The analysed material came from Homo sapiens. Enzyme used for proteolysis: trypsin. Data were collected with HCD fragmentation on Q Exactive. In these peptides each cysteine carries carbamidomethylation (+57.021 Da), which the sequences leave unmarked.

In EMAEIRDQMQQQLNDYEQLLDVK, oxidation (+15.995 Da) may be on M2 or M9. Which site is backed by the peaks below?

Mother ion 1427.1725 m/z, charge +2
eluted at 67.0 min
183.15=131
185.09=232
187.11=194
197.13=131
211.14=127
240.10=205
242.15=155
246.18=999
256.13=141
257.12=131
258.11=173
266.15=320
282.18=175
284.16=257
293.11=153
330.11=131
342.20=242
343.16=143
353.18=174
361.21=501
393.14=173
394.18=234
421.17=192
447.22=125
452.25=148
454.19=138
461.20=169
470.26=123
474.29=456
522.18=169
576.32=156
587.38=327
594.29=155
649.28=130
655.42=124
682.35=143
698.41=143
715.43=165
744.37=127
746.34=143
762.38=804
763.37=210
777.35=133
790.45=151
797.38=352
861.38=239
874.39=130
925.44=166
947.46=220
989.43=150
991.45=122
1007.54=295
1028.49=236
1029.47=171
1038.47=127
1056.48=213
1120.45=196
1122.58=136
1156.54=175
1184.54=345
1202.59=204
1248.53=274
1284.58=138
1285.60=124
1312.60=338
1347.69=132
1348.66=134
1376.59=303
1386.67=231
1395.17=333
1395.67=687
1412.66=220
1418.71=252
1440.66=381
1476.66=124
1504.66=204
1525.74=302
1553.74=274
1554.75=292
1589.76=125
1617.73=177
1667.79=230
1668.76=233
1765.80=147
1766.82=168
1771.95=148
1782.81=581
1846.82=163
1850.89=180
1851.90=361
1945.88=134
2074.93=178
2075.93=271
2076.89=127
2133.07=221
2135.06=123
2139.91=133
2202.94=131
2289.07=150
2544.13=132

Site assignment: M2 (EM[Oxidation]AEIRDQMQQQLNDYEQLLDVK). Supporting ion data: b6 at 746.34, b7 at 861.38 and b8 at 989.43. Fit: M2, not M9.

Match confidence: almost certain
Fragment ions: y2 (246.18); y3 (361.21); y4 (474.29); y5 (587.38); y6 (715.43); y8 (1007.54); y9 (1122.58); b6 (746.34); b7 (861.38); b8 (989.43); b10 (1248.53); b11 (1376.59); b12 (1504.66); b13 (1617.73); b15 (1846.82); y6-NH3 (698.41); b3-H2O (330.11); b6-CH4SO (682.35); b7-CH4SO (797.38); b9-CH4SO (1056.48); b10-CH4SO (1184.54); b11-CH4SO (1312.60); b12-CH4SO (1440.66); b13-CH4SO (1553.74); b15-CH4SO (1782.81); b16-CH4SO (1945.88); a12 (1476.66); parent-CH4SO++ (1395.17); int LLD (342.20); int LND (343.16); int NDY (393.14); int YEQ (421.17); int QLLD (470.26); int NDYE (522.18); parent-CH4SO++ iso1 (1395.67); b13-CH4SO iso1 (1554.75)